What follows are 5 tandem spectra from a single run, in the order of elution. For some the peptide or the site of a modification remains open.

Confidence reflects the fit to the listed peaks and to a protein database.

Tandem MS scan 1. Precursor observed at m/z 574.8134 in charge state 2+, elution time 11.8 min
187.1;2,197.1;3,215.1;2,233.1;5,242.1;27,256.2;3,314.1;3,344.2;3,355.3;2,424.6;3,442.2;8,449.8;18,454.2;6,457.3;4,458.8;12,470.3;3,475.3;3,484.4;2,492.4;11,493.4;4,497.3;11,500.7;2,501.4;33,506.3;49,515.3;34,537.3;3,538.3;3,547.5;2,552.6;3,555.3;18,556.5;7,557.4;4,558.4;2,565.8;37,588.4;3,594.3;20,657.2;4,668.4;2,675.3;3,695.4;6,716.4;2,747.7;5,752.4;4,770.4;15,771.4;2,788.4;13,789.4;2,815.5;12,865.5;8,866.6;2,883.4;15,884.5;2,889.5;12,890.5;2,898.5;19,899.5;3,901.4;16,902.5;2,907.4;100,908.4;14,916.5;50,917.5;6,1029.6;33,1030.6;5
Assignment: LKPDTPYTIT (confidence 0.99)
Termini: one end was not made by the enzyme
Annotation:
233.1	y2
497.3	y4
594.3	y5
695.4	y6
907.4	y8
242.1	b2
454.2	b4
555.3	b5
815.5	b7
916.5	b8
458.8	b8(2+)
1029.6	b9
515.3	b9(2+)
215.1	y2-18
889.5	y8-18
537.3	b5-18
898.5	b8-18
565.8	precursor-18(2+)
890.5	y8-18 iso1
908.4	y8 iso1
917.5	b8 iso1
1030.6	b9 iso1

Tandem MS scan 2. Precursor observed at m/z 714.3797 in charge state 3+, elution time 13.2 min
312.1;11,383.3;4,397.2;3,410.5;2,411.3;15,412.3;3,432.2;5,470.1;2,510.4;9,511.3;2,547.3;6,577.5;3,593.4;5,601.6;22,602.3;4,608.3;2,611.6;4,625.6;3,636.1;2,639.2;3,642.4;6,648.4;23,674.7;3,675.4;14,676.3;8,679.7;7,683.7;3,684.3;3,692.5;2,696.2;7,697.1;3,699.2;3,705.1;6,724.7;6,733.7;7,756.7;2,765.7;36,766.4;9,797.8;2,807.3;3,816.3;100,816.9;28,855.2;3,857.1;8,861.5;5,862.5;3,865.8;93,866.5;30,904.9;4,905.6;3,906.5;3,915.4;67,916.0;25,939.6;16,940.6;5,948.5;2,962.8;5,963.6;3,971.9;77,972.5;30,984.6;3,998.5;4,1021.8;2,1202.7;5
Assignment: VVIVVTDGRPQ[+0.9840]DSVQDVSAR (confidence 0.80); alternatively VVIVVTDGRPQDSVQ[+0.9840]DVSAR (confidence 0.10)
Localization is not certain.
Annotation (top candidate):
432.2	y4
547.3	y5
675.4	y6
861.5	y8
1202.7	y11
601.6	y11(2+)
765.7	y14(2+)
816.3	y15(2+)
865.8	y16(2+)
915.4	y17(2+)
971.9	y18(2+)
648.4	y18(3+)
312.1	b3
411.3	b4
510.4	b5
611.6	b6
939.6	b9
684.3	b13(2+)
948.5	b18(2+)
412.3	b4 iso1
511.3	b5 iso1
862.5	y8 iso1
940.6	b9 iso1

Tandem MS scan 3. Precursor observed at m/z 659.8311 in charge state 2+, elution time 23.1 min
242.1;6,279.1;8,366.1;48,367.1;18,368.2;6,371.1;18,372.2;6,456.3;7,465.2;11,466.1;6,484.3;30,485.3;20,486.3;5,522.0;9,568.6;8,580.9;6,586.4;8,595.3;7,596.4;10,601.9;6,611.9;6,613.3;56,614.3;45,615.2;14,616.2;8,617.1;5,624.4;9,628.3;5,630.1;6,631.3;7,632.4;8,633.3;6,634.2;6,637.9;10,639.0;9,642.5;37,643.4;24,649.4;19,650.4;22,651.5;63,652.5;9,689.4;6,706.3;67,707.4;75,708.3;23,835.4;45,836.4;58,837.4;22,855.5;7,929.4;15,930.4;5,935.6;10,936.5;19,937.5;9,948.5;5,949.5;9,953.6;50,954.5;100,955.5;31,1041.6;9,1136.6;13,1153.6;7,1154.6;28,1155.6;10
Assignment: LQEIEGPSVSIM[+15.9949] (confidence 0.99)
Termini: one end was not made by the enzyme
Annotation:
279.1	y2
366.1	y3
465.2	y4
649.4	y6
706.3	y7
835.4	y8
948.5	y9
242.1	b2
371.1	b3
484.3	b4
613.3	b5
953.6	b9
1153.6	b11
631.3	y6-18
595.3	b5-18
596.4	b5-17
836.4	b8-18
935.6	b9-18
936.5	b9-17
1136.6	b11-17
456.3	a4
372.2	b3 iso1
937.5	b9-17 iso1

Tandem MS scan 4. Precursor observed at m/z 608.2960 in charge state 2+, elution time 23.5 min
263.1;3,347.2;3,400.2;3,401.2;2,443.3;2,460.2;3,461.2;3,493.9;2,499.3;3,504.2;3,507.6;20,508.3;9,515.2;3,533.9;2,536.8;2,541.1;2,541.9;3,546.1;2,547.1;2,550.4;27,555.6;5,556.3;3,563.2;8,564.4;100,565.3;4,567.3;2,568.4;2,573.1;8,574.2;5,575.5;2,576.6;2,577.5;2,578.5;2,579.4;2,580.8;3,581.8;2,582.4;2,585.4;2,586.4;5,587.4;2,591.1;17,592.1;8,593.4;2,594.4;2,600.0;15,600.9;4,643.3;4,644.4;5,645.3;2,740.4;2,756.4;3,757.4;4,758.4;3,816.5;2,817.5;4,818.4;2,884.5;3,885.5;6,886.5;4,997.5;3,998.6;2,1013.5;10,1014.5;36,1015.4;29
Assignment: NADVNELQEIA (confidence 0.70); alternatively anything else (confidence 0.30)
Annotation:
460.2	y4
573.1	y5
816.5	y7
400.2	b4
643.3	b6
756.4	b7
884.5	b8
1013.5	b9
556.3	y5-17

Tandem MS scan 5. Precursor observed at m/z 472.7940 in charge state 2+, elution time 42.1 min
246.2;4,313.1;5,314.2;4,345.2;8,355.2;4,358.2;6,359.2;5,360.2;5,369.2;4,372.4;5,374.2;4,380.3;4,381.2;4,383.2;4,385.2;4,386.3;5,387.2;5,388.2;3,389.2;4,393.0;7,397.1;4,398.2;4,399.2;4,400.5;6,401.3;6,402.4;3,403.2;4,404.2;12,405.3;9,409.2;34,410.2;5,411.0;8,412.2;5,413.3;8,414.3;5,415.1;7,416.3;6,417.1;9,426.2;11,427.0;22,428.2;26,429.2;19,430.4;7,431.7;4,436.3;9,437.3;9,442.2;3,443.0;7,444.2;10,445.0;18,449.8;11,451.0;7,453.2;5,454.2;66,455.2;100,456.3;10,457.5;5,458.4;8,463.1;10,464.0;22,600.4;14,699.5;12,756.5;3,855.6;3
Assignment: LLPYIVGVA (confidence 0.80); alternatively anything else (confidence 0.20)
Annotation:
246.2	y3
345.2	y4
458.4	y5
600.4	b5
699.5	b6
756.5	b7
855.6	b8
464.0	precursor-18(2+)

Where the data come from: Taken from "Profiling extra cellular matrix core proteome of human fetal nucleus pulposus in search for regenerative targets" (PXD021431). Sample: Homo sapiens. About 200 mg nucleus pulposus tissue extracted with RIPA and 2% SDS buffers, organic-solvent cleanup, 10% SDS-PAGE pre-fractionation, in-gel tryptic digestion, label-free ESI-LC-MS/MS on an LTQ Orbitrap Velos. Conditions of this sample: material: nucleus pulposus tissue; extract: total protein (RIPA and 2% SDS), SDS-PAGE pre-fractionated. Peptides were produced with trypsin as the protease. The instrument was LTQ Orbitrap Velos, and the fragmentation method was CID. Fragment tolerance: 0.5 m/z.